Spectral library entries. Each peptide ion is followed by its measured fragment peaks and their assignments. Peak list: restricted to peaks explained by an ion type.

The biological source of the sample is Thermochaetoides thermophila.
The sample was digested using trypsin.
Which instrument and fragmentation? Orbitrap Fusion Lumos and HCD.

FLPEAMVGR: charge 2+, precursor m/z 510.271
(199.108, 13.0) int PE-CO, (227.103, 17.5) int PE, (232.140, 2.6) y(2), (233.165, 40.3) a(2), (261.160, 8.4) b(2), (298.140, 6.3) int PEA, (331.209, 4.4) y(3), (371.189, 3.3) y(7)-H2O++
(380.195, 100.0) y(7)++, (429.180, 2.3) int PEAM, (436.736, 1.4) y(8)++, (462.249, 8.2) y(4), (528.249, 1.2) int PEAMV, (533.286, 46.7) y(5), (644.318, 1.7) y(6)-H2O, (662.328, 30.1) y(6)
(741.370, 1.0) y(7)-H2O, (742.356, 1.7) y(7)-NH3, (759.380, 93.4) y(7)
Confidence: almost certain

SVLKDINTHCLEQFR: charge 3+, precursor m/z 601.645
(187.108, 49.8) b(2), (239.114, 3.4) int TH, (241.075, 3.2) int HC, (242.186, 16.6) int LK, (244.129, 3.2) int KD, (300.192, 5.7) b(3), (322.187, 5.4) y(2), (357.213, 10.6) int LKD
(444.209, 3.2) int DINT, (450.246, 13.9) y(3), (466.724, 25.1) y(7)++, (501.917, 8.9) y(12)+++, (502.251, 9.6) y(12)+++ 13C, (504.777, 7.4) b(9)++, (517.248, 8.9) y(8)++, (539.612, 29.9) y(13)+++
(543.314, 8.5) b(5), (556.282, 11.8) b(10)++, (565.758, 4.2) y(9)-NH3++, (572.635, 5.2) y(14)+++, (574.269, 11.3) y(9)++, (579.288, 20.9) y(4), (595.642, 9.4) precursor-H2O+++, (595.975, 11.8) precursor-NH3+++
(621.807, 3.5) y(10)-H2O++, (622.303, 3.8) y(10)-NH3++, (630.811, 20.6) y(10)++, (656.398, 4.5) b(6), (677.345, 3.3) b(12)++, (679.319, 8.9) y(11)-H2O++, (679.816, 10.0) y(11)-NH3++, (688.325, 70.9) y(11)++
(692.372, 35.9) y(5), (743.366, 9.4) y(12)-H2O++, (743.863, 14.1) y(12)-NH3++, (752.372, 78.9) y(12)++, (770.440, 4.3) b(7), (795.381, 100.0) y(6), (799.909, 9.3) y(13)-H2O++, (800.405, 15.2) y(13)-NH3++
(808.914, 70.8) y(13)++, (853.478, 6.9) b(8)-H2O, (854.469, 3.5) b(8)-NH3, (871.488, 9.7) b(8), (932.440, 39.4) y(7), (1033.488, 20.1) y(8), (1130.506, 3.7) y(9)-NH3, (1147.530, 23.8) y(9)
(1260.614, 6.6) y(10), (1375.640, 9.5) y(11)
Confidence: almost certain